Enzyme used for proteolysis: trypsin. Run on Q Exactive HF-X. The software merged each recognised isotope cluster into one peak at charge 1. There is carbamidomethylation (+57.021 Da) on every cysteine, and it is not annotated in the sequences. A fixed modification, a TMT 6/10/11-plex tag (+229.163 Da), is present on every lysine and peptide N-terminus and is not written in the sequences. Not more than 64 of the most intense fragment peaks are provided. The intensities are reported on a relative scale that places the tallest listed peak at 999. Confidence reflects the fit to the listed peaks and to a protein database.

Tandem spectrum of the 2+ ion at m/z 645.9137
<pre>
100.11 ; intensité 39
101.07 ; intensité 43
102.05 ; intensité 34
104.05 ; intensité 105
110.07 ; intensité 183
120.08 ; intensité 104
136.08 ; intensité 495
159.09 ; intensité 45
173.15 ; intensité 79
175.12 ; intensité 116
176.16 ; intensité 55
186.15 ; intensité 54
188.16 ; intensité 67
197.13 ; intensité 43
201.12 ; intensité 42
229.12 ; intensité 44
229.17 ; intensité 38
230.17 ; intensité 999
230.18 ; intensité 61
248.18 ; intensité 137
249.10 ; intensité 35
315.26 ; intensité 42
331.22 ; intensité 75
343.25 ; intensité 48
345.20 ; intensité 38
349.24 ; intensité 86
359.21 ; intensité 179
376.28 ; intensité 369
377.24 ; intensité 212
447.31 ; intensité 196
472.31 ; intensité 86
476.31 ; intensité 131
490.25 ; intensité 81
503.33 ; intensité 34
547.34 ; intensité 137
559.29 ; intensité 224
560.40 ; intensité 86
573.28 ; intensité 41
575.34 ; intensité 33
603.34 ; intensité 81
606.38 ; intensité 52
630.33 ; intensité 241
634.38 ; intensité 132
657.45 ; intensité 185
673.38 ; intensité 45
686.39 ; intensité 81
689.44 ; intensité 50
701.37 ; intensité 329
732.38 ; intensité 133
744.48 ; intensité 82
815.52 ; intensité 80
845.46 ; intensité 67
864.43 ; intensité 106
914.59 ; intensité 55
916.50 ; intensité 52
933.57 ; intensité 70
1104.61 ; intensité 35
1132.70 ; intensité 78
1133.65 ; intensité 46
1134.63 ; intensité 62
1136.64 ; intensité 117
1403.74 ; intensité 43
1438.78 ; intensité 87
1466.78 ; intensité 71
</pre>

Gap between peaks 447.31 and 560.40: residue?
The residue mass of leucine or isoleucine (L/I) is 113.08, which matches the gap of 113.09.

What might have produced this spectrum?
* FVASPLAK | 99%

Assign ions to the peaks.
120.08 is imm F | 230.17 is tag ion | 349.24 is a1 | 376.28 is y1 | 377.24 is b1 | 447.31 is y2 | 476.31 is b2 | 547.34 is b3 | 560.40 is y3 | 606.38 is a4 | 634.38 is b4 | 657.45 is y4 | 744.48 is y5 | 815.52 is y6 | 914.59 is y7

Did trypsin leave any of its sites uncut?
Zero.